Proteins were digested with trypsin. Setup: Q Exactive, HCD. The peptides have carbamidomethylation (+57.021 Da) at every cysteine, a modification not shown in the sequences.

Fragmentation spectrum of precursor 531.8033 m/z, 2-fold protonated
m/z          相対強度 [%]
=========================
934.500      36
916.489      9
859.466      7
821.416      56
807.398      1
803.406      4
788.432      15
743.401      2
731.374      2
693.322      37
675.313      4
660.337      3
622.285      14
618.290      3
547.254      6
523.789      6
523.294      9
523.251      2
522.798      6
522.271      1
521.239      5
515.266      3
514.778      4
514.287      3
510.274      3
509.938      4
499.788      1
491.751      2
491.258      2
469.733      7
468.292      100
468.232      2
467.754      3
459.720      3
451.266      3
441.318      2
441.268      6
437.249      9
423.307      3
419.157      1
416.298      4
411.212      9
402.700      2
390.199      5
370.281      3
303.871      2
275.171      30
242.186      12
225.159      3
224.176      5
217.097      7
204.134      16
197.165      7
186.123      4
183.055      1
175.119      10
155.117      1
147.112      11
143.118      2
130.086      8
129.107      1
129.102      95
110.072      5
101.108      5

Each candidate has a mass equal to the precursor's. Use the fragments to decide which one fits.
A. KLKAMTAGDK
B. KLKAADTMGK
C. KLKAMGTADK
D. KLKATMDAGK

KLKATMDAGK, labeled D. Looking at matched b and y ions, we get 12 for A, 13 for B, 11 for C and 17 for D.

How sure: near certain
Annotation: 147.112 is y1, 204.134 is y2, 275.171 is y3, 390.199 is y4, 521.239 is y5, 622.285 is y6, 693.322 is y7, 821.416 is y8, 411.212 is y8 2+, 934.500 is y9, 467.754 is y9 2+, 242.186 is b2, 370.281 is b3, 441.318 is b4, 788.432 is b7, 859.466 is b8, 916.489 is b9, 129.102 is y1-H2O, 130.086 is y1-NH3, 186.123 is y2-H2O, 675.313 is y7-H2O, 803.406 is y8-H2O, 402.700 is y8-NH3 2+, 224.176 is b2-H2O, 225.159 is b2-NH3, 423.307 is b4-H2O, 101.108 is a1, 522.798 is prec-H2O 2+, 523.294 is prec-NH3 2+, 419.157 is int. ATMD